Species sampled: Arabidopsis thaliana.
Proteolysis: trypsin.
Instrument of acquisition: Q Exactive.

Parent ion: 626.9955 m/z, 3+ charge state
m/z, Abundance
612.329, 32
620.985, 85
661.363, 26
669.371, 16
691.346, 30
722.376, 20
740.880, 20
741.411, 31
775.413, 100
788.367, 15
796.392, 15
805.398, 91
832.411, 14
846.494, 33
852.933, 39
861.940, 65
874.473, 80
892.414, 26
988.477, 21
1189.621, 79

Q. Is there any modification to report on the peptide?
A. No reportable modification.

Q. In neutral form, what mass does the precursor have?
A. 1877.965 Da, obtained as 3 × (m/z − 1.00728).

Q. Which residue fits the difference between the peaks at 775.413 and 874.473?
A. The gap is 99.060, which matches valine (V), residue mass 99.068.

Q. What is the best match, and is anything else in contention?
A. LREVYNVLSDEETRR (prob. 99%)

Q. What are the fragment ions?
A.
mz,ion
892.414,y7
691.346,y11++
740.880,y12++
805.398,y13++
661.363,b5
775.413,b6
874.473,b7
1189.621,b10
852.933,b14++
788.367,y6-NH3
988.477,y8-NH3
796.392,y13-H2O++
620.985,precursor-H2O+++

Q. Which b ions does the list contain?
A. b5, b6, b7, b10 and b14.

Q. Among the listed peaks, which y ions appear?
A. y7, y11, y12 and y13.